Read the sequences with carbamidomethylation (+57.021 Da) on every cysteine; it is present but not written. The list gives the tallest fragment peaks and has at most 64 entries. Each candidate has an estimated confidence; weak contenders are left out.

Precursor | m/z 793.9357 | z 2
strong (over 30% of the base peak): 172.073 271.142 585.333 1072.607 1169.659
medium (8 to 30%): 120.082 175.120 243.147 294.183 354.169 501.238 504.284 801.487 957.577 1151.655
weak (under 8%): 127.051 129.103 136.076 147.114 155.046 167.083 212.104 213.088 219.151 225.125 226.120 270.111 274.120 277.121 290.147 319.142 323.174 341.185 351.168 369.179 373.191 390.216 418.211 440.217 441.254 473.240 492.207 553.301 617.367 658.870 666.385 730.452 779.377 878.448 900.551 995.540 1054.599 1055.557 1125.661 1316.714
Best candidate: GNVFPN[Deamidated]GVALITLDR
Certainty: very high, 99%
Alternatives: none close
Mods: deamidation on N6; Formula: C71H115N19O22; Calculated mass: 1585.8464 Da; Backbone bonds with an ion: 12 of 14; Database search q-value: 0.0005; Order not shown by the fragments: G1-N2, T12-L13
Annotation:
- 120.082: immonium F
- 155.046: b2-NH3
- 172.073: b2
- 175.120: y1
- 213.088: int(PN[Deamidated])
- 243.147: a3
- 270.111: int(PN[Deamidated]G)
- 271.142: b3
- 290.147: y2
- 369.179: int(PN[Deamidated]GV)
- 390.216: a4
- 418.211: b4
- 440.217: int(PN[Deamidated]GVA)
- 504.284: y4
- 553.301: int(PN[Deamidated]GVAL)
- 585.333: y11^2
- 617.367: y5
- 658.870: y12^2
- 730.452: y6
- 801.487: y7
- 900.551: y8
- 957.577: y9
- 1054.599: y10-H2O
- 1072.607: y10
- 1151.655: y11-H2O
- 1169.659: y11

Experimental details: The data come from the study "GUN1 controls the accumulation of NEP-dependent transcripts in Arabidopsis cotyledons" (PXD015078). Source organism: Arabidopsis thaliana. Sample conditions: strain: Col-0; genotype: wild type; material: seedlings (cotyledons); treatment: lincomycin; time: 6 days after sowing; extract: soluble protein fraction. For digestion, trypsin was used. Data acquired on Q Exactive.